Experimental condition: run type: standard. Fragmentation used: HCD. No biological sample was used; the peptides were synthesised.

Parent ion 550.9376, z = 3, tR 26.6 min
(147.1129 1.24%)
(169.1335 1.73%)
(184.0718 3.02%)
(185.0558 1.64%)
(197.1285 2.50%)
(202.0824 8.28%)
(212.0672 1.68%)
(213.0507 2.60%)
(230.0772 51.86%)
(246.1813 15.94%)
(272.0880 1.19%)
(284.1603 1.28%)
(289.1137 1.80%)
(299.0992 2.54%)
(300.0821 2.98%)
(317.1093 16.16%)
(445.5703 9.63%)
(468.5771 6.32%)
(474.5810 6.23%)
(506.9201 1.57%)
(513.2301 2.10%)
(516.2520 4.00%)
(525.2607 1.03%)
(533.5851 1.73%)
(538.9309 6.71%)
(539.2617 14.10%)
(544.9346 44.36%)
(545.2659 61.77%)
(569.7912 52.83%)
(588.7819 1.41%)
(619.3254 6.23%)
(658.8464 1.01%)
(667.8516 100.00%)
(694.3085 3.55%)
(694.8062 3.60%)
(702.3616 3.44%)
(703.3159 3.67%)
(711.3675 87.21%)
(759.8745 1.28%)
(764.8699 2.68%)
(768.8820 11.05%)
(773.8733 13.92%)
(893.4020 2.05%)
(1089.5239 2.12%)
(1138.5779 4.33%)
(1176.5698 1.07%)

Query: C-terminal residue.
Lysine (K)

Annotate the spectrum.
- 667.8516: y(12)++
- 711.3675: y(13)++
- 545.2659: precursor-NH3+++
- 569.7912: y(10)++
- 230.0772: b(2)+
- 544.9346: precursor-H2O+++
- 317.1093: b(3)+
- 246.1813: y(2)+
- 768.8820: y(14)++
- 445.5703: y(12)+++
- 202.0824: a(2)+
- 474.5810: y(13)+++
- 619.3254: y(11)++
- 1138.5779: y(10)+
- 703.3159: b(13)++
- 694.8062: b(13)-NH3++
- 694.3085: b(7)-NH3+
- 702.3616: y(13)-H2O++
- 300.0821: b(3)-NH3+
- 213.0507: b(2)-NH3+
- 299.0992: b(3)-H2O+
- 197.1285: internal-PV
- 513.2301: b(5)+
- 289.1137: a(3)+
- 169.1335: internal-PV-CO
- 212.0672: b(2)-H2O+
- 284.1603: internal-SPV
- 759.8745: y(14)-H2O++
- 147.1129: y(1)+
- 658.8464: y(12)-H2O++

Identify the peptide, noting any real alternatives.
NDSPVPTHDEVVDVK (99%)